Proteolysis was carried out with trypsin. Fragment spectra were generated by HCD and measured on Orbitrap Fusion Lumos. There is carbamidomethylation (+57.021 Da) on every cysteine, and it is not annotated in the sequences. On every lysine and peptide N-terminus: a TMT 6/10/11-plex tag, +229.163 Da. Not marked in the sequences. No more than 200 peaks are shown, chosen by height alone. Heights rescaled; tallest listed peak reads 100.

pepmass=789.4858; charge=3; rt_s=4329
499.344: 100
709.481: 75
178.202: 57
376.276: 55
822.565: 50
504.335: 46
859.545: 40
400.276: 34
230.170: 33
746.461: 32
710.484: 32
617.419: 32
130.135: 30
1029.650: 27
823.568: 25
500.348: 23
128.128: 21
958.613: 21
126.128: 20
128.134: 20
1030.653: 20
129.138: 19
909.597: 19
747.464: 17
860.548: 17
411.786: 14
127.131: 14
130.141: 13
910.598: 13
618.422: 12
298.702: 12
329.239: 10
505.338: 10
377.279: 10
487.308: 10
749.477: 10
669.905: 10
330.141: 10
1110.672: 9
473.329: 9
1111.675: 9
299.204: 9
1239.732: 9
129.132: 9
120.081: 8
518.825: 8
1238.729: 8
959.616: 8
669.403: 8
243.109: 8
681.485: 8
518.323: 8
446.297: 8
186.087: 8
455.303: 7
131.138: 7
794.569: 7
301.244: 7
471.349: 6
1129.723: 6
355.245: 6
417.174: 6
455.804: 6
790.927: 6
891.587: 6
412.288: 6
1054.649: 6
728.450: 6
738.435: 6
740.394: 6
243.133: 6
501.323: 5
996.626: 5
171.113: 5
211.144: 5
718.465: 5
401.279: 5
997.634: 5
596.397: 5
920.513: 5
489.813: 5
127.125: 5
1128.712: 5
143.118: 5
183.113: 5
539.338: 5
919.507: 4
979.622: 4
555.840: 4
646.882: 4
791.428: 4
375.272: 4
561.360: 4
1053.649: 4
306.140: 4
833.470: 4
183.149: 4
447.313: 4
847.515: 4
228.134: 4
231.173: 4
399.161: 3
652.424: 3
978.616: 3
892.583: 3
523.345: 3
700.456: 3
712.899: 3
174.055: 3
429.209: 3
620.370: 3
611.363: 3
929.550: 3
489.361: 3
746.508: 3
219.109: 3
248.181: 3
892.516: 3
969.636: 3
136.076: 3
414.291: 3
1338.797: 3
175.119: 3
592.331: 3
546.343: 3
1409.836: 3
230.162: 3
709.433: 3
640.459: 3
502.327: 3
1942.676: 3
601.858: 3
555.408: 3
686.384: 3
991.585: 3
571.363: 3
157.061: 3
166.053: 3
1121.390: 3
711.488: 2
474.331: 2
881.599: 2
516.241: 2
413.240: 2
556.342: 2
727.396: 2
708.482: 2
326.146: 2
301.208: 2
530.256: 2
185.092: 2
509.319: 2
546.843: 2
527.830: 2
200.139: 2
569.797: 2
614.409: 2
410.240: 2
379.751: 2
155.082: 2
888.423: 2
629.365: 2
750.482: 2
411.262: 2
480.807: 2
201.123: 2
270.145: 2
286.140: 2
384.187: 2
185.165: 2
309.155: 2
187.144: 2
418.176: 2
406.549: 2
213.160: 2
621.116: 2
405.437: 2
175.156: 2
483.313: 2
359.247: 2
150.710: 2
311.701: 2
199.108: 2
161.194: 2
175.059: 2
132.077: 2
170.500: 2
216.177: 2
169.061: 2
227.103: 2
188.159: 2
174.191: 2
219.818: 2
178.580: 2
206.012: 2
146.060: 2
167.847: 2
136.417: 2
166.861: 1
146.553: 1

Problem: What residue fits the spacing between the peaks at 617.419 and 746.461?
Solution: The gap equals 129.042 and corresponds to glutamate (E), which has a residue mass of 129.043.

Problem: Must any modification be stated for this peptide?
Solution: None to report.

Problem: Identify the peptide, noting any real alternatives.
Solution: VAVPLLSSGGQVAVLELQK
ID confidence: very high

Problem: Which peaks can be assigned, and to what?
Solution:
376.276: y1+ +K
504.335: y2+ +Q
617.419: y3+ +L
746.461: y4+ +E
859.545: y5+ +L
958.613: y6+ +V
1029.650: y7+ +A
1128.712: y8+ +V
329.239: b1+ +V
400.276: b2+ +A
499.344: b3+ +V
596.397: b4+ +P
709.481: b5+ +L
822.565: b6+ +L
909.597: b7+ +S
996.626: b8+ +S
1053.649: b9+ +G
1110.672: b10+ +G
1238.729: b11+ +Q
359.247: y1-NH3+
487.308: y2-NH3+
728.450: y4-H2O+
891.587: b7-H2O+
978.616: b8-H2O+
301.244: a1+
471.349: a3+
681.485: a5+
794.569: a6+
881.599: a7+
143.118: internal AV-CO
171.113: internal AV
183.113: internal LS-H2O
183.149: internal PL-CO
185.165: internal VL-CO
186.087: internal GQ
200.139: internal QV-CO
201.123: internal LS
211.144: internal PL
213.160: internal VL
228.134: internal QV
243.109: internal GGQ
243.133: internal LE
330.141: internal SGGQ
411.262: internal PLLS
413.240: internal AVLE
230.170: whole tag
126.128: reporter ion
127.125: reporter ion
127.131: reporter ion
128.128: reporter ion
128.134: reporter ion
129.132: reporter ion
129.138: reporter ion
130.135: reporter ion
130.141: reporter ion
131.138: reporter ion
231.173: whole tag isotope
377.279: y1+ isotope
401.279: b2+ isotope
500.348: b3+ isotope
505.338: y2+ isotope
618.422: y3+ isotope
710.484: b5+ isotope
711.488: b5+ 2nd isotope
747.464: y4+ isotope
823.568: b6+ isotope
860.548: y5+ isotope
892.583: b7-H2O+ isotope
910.598: b7+ isotope
959.616: y6+ isotope
997.634: b8+ isotope
1030.653: y7+ isotope
1111.675: b10+ isotope
1129.723: y8+ isotope
1239.732: b11+ isotope

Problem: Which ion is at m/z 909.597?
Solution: Peak m/z 909.597 -> b7+: the first 7 residues (VAVPLLS), charge 1+.